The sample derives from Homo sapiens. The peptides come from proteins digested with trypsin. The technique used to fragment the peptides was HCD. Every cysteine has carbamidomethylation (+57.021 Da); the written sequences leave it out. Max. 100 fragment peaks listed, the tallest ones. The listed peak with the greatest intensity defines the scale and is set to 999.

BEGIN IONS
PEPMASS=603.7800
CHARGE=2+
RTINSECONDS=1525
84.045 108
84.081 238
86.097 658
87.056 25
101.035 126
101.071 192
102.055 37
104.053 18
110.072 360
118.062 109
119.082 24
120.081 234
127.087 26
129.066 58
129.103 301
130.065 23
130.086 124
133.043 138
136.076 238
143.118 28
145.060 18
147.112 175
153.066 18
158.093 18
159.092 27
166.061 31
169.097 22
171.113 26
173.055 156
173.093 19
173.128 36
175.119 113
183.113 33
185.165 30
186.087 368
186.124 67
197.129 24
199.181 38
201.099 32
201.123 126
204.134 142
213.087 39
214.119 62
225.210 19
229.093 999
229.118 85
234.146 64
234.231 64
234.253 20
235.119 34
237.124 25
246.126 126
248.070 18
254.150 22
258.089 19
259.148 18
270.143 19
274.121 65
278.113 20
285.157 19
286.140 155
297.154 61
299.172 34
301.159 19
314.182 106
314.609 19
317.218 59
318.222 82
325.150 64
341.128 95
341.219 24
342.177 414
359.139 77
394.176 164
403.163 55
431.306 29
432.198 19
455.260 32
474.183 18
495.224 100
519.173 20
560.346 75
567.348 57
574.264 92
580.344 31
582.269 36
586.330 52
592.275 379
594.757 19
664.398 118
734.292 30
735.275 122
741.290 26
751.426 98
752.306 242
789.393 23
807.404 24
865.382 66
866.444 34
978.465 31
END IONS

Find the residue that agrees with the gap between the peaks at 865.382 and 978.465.
A gap of 113.083 fits leucine or isoleucine (L/I), residue mass 113.084.

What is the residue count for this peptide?
Number of residues: 10.

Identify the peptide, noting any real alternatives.
(+43.01)-GQLLCPTCSK 90%

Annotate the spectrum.
imm Q-NH3 = 84.045 | imm K-NH3 = 84.081 | imm L/I = 86.097 | b1 = 101.035 | imm Q = 101.071 | y1-H2O = 129.103 | y1-NH3 = 130.086 | imm C(cam) = 133.043 | y1 = 147.112 | a2 = 201.099 | b2 = 229.093 | y2 = 234.146 | internal LC-CO = 246.126 | internal CS = 248.070 | internal CP = 258.089 | internal LC = 274.121 | a3 = 314.182 | b3-NH3 = 325.150 | internal CPT-H2O = 341.128 | b3 = 342.177 | internal CPT = 359.139 | y3 = 394.176 | b4 = 455.260 | y4 = 495.224 | y5-H2O = 574.264 | y5 = 592.275 | y6-H2O = 734.292 | y6-NH3 = 735.275 | y6 = 752.306 | y7 = 865.382 | y8 = 978.465

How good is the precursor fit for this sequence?
m/z (calc) = 603.7839; error = -6.5 ppm.

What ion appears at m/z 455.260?
The identity of the m/z 455.260 peak is b4: the first 4 residues (GQLL), charge 1+.